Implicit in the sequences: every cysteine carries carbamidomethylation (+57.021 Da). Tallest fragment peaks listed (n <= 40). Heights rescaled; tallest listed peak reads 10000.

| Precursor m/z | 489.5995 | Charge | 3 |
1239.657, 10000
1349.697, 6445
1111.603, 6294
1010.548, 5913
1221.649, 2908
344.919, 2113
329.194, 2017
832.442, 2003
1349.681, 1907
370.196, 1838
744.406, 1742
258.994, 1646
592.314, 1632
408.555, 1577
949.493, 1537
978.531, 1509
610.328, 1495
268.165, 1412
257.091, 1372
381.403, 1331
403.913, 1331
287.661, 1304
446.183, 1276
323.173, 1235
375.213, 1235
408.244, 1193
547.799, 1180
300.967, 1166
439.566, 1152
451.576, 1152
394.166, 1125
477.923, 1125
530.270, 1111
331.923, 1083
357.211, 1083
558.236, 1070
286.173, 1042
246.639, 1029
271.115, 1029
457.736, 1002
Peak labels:
- y12, 1239.66
- y13-H2O, 1349.70
- y11, 1111.60
- y10, 1010.55
- y12-H2O, 1221.65
- y11-NH3++, 547.80
Top hit: VQQTGGRGQVPSPR (possible)
Precursor neutral mass: 1465.777 Da

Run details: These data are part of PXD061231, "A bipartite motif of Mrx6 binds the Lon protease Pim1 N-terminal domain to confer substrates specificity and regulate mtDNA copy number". Taxonomy: Saccharomyces cerevisiae. The sample: material: mitochondria. Cleaved with trypsin. The peptides were measured on impact II. The peak lists were processed by MaxQuant, which moves fragments of known charge to their 1+ m/z.